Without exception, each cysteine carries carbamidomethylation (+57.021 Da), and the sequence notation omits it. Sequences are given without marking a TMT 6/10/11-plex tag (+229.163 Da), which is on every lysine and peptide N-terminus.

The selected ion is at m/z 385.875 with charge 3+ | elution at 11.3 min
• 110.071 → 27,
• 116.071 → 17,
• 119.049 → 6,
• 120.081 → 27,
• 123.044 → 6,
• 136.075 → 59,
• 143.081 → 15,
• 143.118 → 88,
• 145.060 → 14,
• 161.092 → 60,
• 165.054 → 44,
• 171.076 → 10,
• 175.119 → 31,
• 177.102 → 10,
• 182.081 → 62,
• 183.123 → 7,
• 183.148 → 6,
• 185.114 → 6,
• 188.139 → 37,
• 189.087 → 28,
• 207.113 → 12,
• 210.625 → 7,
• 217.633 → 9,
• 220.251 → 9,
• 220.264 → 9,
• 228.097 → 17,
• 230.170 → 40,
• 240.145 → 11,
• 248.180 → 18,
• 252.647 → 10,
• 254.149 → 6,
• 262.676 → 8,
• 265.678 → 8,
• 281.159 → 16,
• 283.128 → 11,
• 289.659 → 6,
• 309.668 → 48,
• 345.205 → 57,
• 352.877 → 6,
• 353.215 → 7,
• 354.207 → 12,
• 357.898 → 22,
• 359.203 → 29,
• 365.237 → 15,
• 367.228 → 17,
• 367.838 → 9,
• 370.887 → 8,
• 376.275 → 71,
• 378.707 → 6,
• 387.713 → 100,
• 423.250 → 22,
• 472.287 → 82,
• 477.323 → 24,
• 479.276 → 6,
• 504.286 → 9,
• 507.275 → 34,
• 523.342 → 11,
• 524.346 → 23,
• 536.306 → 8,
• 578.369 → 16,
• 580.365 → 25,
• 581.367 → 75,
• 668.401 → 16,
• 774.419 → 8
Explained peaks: 182.081 [y(1)], 283.128 [y(2)], 367.228 [b(1)], 504.286 [b(2)], 252.647 [b(2)^2], 281.159 [b(3)^2], 309.668 [b(4)^2], 359.203 [b(5)^2], 774.419 [b(6)], 387.713 [b(6)^2], 378.707 [b(6)-H2O^2], 110.071 [imm H], 136.075 [imm Y], 230.170 [intact tag]
Call: HHGGVGVTY (very high, 99%)
Modifications: only the fixed ones; Chemical formula: C49[13C]4H79N14[15N]O14; Explained intensity: 29%; Backbone bonds with an ion: 8 of 8; From protein: DeoR family transcriptional regulator (DQK91_16800, A0A6P1ZE29); Protein positions: 43-51; Order not shown by the fragments: none

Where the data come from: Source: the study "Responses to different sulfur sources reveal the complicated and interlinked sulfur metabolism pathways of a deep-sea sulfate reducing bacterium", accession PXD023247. Organism(s): Oceanidesulfovibrio marinus. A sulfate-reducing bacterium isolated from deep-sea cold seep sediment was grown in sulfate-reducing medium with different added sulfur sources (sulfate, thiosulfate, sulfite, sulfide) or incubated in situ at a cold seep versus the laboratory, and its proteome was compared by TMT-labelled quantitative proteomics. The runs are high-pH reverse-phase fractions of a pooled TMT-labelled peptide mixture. Sample conditions: run type: fraction series; strain: CS1; material: cells. Proteolytic enzyme: trypsin. Tandem mass spectra were obtained on Q Exactive Plus by means of HCD fragmentation.